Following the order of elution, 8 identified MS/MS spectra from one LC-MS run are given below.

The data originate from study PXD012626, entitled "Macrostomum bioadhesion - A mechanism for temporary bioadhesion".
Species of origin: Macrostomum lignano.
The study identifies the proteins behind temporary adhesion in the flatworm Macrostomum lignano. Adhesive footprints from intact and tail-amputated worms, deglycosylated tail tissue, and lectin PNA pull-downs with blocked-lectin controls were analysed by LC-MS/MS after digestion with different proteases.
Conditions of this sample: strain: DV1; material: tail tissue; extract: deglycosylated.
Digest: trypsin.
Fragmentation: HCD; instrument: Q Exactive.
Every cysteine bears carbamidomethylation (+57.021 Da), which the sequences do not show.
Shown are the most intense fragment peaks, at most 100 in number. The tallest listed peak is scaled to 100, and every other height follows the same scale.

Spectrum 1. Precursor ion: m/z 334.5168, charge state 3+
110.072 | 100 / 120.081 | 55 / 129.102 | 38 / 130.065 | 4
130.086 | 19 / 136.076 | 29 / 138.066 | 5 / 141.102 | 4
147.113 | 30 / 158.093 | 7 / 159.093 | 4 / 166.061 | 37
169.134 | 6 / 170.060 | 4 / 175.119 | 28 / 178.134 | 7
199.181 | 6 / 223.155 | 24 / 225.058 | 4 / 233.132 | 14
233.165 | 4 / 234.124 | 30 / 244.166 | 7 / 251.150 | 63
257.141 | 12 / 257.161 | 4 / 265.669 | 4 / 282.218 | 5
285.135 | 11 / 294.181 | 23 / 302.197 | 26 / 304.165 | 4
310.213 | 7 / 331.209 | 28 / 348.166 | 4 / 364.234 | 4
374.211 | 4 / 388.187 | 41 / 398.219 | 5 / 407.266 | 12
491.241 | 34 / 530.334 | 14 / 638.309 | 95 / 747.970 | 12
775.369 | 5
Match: LLHFCGVR, probability 99%
Calculated monoisotopic mass: 1000.5277 Da
Fragment ions: [(110.072, "immonium H"), (120.081, "immonium F"), (158.093, "y1-NH3"), (175.119, "y1"), (199.181, "a2"), (223.155, "int. LH-CO"), (251.150, "int. LH"), (257.141, "int. HF-CO"), (257.161, "y2-NH3"), (285.135, "int. HF"), (331.209, "y3"), (364.234, "b3"), (388.187, "y6++"), (398.219, "int. LHF"), (491.241, "y4"), (638.309, "y5"), (775.369, "y6")]

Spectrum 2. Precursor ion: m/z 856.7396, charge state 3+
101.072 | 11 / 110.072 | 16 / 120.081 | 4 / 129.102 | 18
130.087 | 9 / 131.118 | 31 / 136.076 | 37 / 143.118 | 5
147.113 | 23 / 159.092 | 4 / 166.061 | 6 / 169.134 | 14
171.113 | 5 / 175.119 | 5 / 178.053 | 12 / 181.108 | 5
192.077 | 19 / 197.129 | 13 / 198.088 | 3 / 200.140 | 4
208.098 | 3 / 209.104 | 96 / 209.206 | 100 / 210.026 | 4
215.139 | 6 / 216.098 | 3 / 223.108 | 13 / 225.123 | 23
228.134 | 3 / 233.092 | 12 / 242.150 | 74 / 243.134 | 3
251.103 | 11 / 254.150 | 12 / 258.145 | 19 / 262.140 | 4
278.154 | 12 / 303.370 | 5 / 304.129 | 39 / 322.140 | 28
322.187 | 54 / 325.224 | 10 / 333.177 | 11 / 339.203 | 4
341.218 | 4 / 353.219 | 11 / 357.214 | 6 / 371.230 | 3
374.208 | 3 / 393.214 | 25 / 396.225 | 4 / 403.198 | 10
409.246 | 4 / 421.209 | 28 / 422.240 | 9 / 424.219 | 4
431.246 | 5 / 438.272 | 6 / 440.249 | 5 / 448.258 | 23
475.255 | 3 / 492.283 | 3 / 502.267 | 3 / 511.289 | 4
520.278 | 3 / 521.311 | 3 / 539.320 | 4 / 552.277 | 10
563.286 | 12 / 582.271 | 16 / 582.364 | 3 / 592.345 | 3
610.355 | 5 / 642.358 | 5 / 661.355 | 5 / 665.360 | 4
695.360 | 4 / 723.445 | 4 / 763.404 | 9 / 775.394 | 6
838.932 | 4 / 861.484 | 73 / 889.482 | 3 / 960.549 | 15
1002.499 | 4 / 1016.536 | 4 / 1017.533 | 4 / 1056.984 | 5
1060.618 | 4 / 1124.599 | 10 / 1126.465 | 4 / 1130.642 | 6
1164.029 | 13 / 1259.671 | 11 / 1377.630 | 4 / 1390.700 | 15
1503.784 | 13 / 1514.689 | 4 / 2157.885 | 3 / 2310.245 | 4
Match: IQVDDLNQQHNEDQQSIDGLMK, probability 90%
Calculated monoisotopic mass: 2567.1922 Da
Fragment ions: [(101.072, "immonium Q"), (110.072, "immonium H"), (129.102, "y1-H2O"), (130.087, "y1-NH3"), (147.113, "y1"), (225.123, "b2-NH3"), (242.150, "b2"), (278.154, "y2"), (341.218, "b3"), (374.208, "y3-NH3"), (448.258, "y4"), (563.286, "y5"), (763.404, "y7"), (1002.499, "y9-NH3"), (1056.984, "y18++"), (1164.029, "y20++"), (1377.630, "y12"), (1514.689, "y13")]

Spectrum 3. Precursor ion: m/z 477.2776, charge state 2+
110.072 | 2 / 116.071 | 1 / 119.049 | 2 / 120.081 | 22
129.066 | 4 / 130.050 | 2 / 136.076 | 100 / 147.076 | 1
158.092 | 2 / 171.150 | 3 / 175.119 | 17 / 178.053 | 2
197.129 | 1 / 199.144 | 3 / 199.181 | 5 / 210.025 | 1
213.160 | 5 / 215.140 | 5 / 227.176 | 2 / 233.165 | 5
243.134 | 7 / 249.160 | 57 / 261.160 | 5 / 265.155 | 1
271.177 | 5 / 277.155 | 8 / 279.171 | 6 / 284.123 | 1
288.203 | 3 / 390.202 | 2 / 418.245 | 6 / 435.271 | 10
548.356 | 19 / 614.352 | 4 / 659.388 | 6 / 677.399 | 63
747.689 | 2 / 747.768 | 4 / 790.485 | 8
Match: YIEIFLR, probability 98%
Calculated monoisotopic mass: 952.5382 Da
Fragment ions: [(120.081, "immonium F"), (136.076, "immonium Y"), (158.092, "y1-NH3"), (175.119, "y1"), (215.140, "int. IE-CO"), (233.165, "int. IF-CO"), (243.134, "int. IE"), (249.160, "a2"), (261.160, "int. IF"), (271.177, "y2-NH3"), (277.155, "b2"), (288.203, "y2"), (390.202, "int. EIF"), (418.245, "y3-NH3"), (435.271, "y3"), (548.356, "y4"), (659.388, "y5-H2O"), (677.399, "y5"), (790.485, "y6")]

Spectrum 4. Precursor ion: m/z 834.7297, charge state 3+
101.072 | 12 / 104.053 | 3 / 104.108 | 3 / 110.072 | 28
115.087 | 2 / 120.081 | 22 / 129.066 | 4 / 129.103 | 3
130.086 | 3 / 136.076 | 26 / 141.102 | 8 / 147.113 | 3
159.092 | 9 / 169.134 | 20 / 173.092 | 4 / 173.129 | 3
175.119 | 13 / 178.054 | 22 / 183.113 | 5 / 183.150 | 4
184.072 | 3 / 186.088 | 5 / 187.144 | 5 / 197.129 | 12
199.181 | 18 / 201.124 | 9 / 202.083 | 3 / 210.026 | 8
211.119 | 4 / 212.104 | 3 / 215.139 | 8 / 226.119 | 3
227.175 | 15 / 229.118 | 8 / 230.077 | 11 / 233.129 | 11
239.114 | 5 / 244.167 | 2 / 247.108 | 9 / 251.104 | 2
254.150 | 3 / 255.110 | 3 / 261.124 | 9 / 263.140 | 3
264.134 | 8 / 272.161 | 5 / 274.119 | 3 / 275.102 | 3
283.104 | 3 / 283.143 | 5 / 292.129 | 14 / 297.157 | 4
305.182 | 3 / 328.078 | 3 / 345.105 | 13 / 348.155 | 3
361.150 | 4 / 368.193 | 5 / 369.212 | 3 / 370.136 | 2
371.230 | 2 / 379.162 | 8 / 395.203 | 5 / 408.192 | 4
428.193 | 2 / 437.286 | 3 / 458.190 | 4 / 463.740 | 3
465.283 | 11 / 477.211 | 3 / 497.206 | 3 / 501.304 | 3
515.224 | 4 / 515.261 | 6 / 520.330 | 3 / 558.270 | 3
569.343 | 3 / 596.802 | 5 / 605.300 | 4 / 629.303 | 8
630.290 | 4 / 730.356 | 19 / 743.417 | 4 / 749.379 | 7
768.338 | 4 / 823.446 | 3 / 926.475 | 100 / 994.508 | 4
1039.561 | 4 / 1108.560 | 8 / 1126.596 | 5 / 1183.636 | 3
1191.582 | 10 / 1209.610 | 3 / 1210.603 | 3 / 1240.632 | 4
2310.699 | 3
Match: QYSPYFYGAGQNSLPVTAYGYR, probability 98%
Calculated monoisotopic mass: 2501.1652 Da
Fragment ions: [(101.072, "a1"), (120.081, "immonium F"), (136.076, "immonium Y"), (175.119, "y1"), (186.088, "int. GAG"), (254.150, "int. VTA-H2O"), (264.134, "a2"), (272.161, "int. VTA"), (274.119, "b2-H2O"), (275.102, "b2-NH3"), (292.129, "b2"), (348.155, "int. YSP"), (361.150, "b3-H2O"), (369.212, "int. PVTA"), (379.162, "b3"), (395.203, "y3"), (408.192, "int. PYF"), (463.740, "y8++"), (558.270, "y4"), (629.303, "y5"), (730.356, "y6"), (768.338, "b6-H2O"), (926.475, "y8"), (1039.561, "y9"), (1126.596, "y10"), (1240.632, "y11")]

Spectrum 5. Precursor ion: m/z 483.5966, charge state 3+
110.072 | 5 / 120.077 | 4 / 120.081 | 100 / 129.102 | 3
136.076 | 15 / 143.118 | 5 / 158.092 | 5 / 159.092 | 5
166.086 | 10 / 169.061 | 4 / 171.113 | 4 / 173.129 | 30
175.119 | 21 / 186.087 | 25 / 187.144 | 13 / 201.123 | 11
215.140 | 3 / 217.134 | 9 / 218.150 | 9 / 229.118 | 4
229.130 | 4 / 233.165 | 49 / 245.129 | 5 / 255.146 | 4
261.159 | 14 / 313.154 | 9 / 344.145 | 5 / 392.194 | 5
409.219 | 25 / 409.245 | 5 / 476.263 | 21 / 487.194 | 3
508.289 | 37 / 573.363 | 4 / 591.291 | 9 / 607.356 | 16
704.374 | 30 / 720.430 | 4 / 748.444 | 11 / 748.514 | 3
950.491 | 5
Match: GQVTIDDLVVYAR, probability 99%
Calculated monoisotopic mass: 1447.7671 Da
Fragment ions: [(136.076, "immonium Y"), (158.092, "a2"), (169.061, "b2-NH3"), (175.119, "y1"), (186.087, "b2"), (229.130, "y2-NH3"), (344.145, "int. IDD"), (392.194, "y3-NH3"), (409.219, "y3"), (508.289, "y4"), (607.356, "y5"), (950.491, "y8")]

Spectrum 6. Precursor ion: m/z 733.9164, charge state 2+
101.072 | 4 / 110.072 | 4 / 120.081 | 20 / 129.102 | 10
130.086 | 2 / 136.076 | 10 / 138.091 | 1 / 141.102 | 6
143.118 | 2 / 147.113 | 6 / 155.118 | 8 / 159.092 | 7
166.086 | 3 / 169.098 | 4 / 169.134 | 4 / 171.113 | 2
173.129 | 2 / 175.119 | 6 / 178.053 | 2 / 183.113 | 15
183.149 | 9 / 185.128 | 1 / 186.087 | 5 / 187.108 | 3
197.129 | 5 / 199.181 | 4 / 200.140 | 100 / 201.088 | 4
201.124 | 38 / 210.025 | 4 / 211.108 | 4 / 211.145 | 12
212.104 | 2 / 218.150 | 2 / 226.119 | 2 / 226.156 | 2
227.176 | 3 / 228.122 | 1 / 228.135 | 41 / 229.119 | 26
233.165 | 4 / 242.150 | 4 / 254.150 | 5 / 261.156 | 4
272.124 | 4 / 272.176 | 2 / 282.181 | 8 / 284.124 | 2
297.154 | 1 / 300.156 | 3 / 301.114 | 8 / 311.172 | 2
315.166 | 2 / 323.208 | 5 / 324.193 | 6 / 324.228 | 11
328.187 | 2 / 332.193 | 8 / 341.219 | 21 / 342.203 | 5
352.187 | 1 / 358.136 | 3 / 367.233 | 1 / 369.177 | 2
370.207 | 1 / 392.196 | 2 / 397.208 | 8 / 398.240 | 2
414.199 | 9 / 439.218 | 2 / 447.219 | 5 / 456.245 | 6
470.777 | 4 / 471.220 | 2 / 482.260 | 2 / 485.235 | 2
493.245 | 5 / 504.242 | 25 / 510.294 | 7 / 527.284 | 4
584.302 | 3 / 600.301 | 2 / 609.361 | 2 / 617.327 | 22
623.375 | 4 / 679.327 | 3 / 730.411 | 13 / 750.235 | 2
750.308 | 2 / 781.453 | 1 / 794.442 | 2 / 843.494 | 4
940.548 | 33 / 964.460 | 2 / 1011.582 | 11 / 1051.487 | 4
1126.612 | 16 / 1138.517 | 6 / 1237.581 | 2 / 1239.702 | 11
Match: NLLDAPIIIGDNAK, probability 99%
Calculated monoisotopic mass: 1465.8140 Da
Fragment ions: [(129.102, "y1-H2O"), (130.086, "y1-NH3"), (141.102, "int. AP-CO"), (143.118, "int. IG-CO"), (147.113, "y1"), (169.098, "int. AP"), (171.113, "int. IG"), (183.149, "int. PI-CO"), (186.087, "int. NA"), (199.181, "int. LL-CO"), (200.140, "a2"), (201.124, "y2-NH3"), (211.108, "b2-NH3"), (211.145, "int. PI"), (218.150, "y2"), (227.176, "int. LL"), (228.135, "b2"), (229.119, "int. LD"), (282.181, "int. API"), (284.124, "int. DAP"), (300.156, "int. LDA"), (301.114, "int. DNA"), (315.166, "y3-NH3"), (323.208, "b3-H2O"), (324.193, "b3-NH3"), (324.228, "int. PII"), (332.193, "y3"), (341.219, "b3"), (342.203, "int. LLD"), (358.136, "int. GDNA"), (397.208, "int. LDAP"), (439.218, "b4-NH3"), (447.219, "y4"), (456.245, "b4"), (470.777, "y9++"), (504.242, "y5"), (527.284, "b5"), (600.301, "y6-NH3"), (609.361, "int. PIIIGD"), (617.327, "y6"), (730.411, "y7"), (843.494, "y8"), (940.548, "y9"), (1011.582, "y10"), (1126.612, "y11"), (1239.702, "y12")]

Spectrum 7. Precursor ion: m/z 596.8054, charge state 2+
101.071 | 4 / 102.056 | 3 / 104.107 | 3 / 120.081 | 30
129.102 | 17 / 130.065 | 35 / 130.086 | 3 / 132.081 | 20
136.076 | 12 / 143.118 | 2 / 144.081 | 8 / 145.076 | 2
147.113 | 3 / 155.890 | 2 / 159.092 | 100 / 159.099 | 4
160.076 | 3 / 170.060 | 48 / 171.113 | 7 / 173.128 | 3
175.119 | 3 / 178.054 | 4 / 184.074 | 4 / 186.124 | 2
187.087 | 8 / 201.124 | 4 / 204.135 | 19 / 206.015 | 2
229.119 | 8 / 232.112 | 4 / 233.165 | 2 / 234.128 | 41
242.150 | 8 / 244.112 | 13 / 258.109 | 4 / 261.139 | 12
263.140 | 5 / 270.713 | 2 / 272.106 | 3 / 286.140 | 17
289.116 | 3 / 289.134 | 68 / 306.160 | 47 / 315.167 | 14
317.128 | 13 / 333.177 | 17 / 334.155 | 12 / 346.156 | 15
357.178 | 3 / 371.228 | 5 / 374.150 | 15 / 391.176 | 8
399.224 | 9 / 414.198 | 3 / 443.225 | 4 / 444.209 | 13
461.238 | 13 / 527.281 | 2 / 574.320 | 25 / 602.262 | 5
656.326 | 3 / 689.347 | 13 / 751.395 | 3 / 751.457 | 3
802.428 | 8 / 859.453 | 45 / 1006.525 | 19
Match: WFGLDLQEGK, probability 99%
Calculated monoisotopic mass: 1191.5924 Da
Fragment ions: [(101.071, "immonium Q"), (102.056, "immonium E"), (120.081, "immonium F"), (129.102, "y1-H2O"), (130.086, "y1-NH3"), (143.118, "int. GL-CO"), (147.113, "y1"), (159.092, "immonium W"), (171.113, "int. GL"), (186.124, "y2-H2O"), (201.124, "int. LD-CO"), (204.135, "y2"), (229.119, "int. LD"), (242.150, "int. LQ"), (258.109, "int. QE"), (286.140, "int. GLD"), (306.160, "a2"), (315.167, "y3-H2O"), (333.177, "y3"), (334.155, "b2"), (357.178, "int. DLQ"), (391.176, "b3"), (399.224, "int. GLDL"), (443.225, "y4-H2O"), (444.209, "y4-NH3"), (461.238, "y4"), (574.320, "y5"), (689.347, "y6"), (802.428, "y7"), (859.453, "y8"), (1006.525, "y9")]

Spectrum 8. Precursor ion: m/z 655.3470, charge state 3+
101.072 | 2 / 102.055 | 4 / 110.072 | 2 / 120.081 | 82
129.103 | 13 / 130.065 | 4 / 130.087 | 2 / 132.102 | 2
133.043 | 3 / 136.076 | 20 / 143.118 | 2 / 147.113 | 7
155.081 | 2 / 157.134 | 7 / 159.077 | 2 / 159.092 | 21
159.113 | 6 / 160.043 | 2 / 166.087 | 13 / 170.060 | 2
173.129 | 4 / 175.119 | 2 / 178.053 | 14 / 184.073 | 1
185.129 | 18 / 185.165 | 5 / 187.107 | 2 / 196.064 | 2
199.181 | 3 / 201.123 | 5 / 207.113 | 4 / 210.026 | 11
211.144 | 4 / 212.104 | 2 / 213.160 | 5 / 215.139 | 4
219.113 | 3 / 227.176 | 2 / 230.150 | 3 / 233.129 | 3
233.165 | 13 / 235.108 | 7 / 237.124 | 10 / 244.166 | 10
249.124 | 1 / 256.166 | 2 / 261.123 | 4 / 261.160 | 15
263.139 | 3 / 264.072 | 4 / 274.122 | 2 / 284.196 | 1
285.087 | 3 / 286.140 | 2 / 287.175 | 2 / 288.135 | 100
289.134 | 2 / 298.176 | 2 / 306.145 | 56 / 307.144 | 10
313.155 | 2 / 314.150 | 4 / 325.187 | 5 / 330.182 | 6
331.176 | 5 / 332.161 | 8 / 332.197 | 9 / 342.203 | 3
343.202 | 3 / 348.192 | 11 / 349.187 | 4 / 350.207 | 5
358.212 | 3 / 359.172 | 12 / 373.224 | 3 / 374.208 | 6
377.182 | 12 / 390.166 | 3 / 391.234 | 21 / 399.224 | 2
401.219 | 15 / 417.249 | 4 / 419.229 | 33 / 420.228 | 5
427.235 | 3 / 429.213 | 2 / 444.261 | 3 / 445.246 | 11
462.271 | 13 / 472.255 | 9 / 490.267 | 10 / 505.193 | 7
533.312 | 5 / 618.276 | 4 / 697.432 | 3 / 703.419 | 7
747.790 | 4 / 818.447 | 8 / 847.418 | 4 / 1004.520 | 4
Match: TKPYEDLLWDGILLCK, probability 99%
Calculated monoisotopic mass: 1963.0125 Da
Fragment ions: [(102.055, "immonium E"), (129.103, "y1-H2O"), (130.087, "y1-NH3"), (133.043, "immonium C(cam)"), (136.076, "immonium Y"), (147.113, "y1"), (159.092, "immonium W"), (230.150, "b2"), (237.124, "b4-NH3++"), (289.134, "y2-H2O"), (307.144, "y2"), (420.228, "y3"), (462.271, "a4"), (472.255, "b4-H2O"), (490.267, "b4"), (533.312, "y4"), (703.419, "y6"), (818.447, "y7"), (847.418, "b7"), (1004.520, "y8")]